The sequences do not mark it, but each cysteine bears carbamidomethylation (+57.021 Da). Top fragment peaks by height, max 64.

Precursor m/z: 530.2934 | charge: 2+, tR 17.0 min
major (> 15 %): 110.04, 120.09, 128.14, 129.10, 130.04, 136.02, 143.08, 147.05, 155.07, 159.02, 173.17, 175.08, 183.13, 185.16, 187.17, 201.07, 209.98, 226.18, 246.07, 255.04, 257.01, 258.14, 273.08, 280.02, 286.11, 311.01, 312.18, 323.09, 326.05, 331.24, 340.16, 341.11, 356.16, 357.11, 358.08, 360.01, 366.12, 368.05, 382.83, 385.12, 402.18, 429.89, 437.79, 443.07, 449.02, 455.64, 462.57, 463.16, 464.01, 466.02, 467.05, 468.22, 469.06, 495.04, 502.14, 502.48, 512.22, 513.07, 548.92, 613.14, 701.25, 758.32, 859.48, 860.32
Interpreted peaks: y1 +K 147.05; y2 +V 246.07; y5 +GAQ 502.14; y7 +AQ 701.25; y8 +G 758.32; y9 +T 859.48; b2 +VT 201.07; y3-H2O 356.16; a2 173.17
Proposed sequence: VTTGAQGAQVK
ID confidence: 99%
Chemical formula: C44H78N14O16 | Error: +0.2 ppm | Explained intensity: 18% | Cleavages seen: 6 of 10 | Protein match: PKHD-type hydroxylase YbiX (ybiX, Q8X7W8) | Location: 31-41 | Protein's organism: Escherichia coli | Observed mass: 1058.572 Da | Order not fixed by the main ion series: V1-T2, A5-Q6, G7-Q9

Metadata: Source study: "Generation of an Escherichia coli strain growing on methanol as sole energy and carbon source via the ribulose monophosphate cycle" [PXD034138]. In terms of species, the sample is from Escherichia coli. Conditions of this sample: material: cells. The protease here was trypsin. The spectra were recorded on Orbitrap Fusion Lumos. Low-resolution MS/MS; allow 0.5 m/z on fragment masses.